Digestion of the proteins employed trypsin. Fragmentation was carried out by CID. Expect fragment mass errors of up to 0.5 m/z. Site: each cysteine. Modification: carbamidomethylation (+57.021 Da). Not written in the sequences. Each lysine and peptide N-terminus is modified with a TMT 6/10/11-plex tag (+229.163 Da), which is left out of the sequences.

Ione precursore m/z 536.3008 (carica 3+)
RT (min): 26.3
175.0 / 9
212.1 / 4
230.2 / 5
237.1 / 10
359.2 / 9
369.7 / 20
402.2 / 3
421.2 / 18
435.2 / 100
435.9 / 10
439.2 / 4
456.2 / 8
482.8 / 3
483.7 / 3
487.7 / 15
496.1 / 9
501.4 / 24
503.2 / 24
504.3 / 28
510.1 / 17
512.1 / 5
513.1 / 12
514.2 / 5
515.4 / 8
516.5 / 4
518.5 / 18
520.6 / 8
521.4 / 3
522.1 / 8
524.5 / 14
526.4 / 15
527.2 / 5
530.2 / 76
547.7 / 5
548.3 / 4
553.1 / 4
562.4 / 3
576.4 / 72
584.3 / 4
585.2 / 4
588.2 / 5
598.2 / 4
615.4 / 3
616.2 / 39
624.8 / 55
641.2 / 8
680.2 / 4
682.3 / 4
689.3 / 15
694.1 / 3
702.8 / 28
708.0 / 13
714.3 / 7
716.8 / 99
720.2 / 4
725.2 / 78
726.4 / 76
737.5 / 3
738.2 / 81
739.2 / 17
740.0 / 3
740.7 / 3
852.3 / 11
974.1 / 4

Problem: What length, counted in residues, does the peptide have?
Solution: Residues: 14.

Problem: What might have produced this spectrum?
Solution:
#1 EGSLPRPGAGPPSR	confident, 99%

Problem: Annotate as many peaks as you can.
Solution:
* 175.0 = y1
* 456.2 = y4
* 513.1 = y5
* 584.3 = y6
* 641.2 = y7
* 738.2 = y8
* 369.7 = y8²⁺
* 503.2 = b3
* 616.2 = b4
* 435.2 = b6²⁺
* 483.7 = b7²⁺
* 512.1 = b8²⁺
* 547.7 = b9²⁺
* 576.4 = b10²⁺
* 716.8 = b13²⁺
* 598.2 = b4-H2O
* 852.3 = b6-NH3
* 708.0 = b13-H2O²⁺
* 359.2 = y3 or b1
* 496.1 = y10²⁺ or y5-NH3
* 624.8 = y13²⁺ or b11²⁺
* 530.2 = precursor-H2O³⁺
* 514.2 = y5 isotope
* 739.2 = y8 isotope

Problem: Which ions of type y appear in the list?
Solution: y1, y4, y5, y6, y7 and y8.

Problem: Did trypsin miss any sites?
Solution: Missed cleavages: none.